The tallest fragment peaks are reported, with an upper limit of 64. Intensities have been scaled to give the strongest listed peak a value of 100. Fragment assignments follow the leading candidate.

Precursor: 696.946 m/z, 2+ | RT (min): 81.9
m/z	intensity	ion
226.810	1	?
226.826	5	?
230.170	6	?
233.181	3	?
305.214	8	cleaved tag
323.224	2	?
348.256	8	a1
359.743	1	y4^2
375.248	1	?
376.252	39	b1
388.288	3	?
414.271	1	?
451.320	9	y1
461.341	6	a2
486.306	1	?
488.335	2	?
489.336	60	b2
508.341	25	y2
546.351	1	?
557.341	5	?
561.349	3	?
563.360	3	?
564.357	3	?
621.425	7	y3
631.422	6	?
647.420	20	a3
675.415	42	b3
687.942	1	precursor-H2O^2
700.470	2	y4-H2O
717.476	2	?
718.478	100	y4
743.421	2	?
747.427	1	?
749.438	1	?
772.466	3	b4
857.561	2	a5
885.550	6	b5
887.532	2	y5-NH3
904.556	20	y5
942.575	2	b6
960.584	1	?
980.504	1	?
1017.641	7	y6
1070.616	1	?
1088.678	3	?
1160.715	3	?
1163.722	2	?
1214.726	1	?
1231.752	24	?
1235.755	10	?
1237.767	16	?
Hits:
- [TMTpro]-ALWPLGK[TMTpro] | 99%
Mods: a TMTpro tag on the N-terminus and a TMTpro tag on K7
Chemical formula: C55[13C]14H111N11[15N]4O14
Calculated mass: 1391.8786 Da
Observed mass: 1391.877 Da
Residues whose order the peaks leave open: none

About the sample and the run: Digestion of the proteins employed trypsin. Acquisition was done on Orbitrap Fusion Lumos.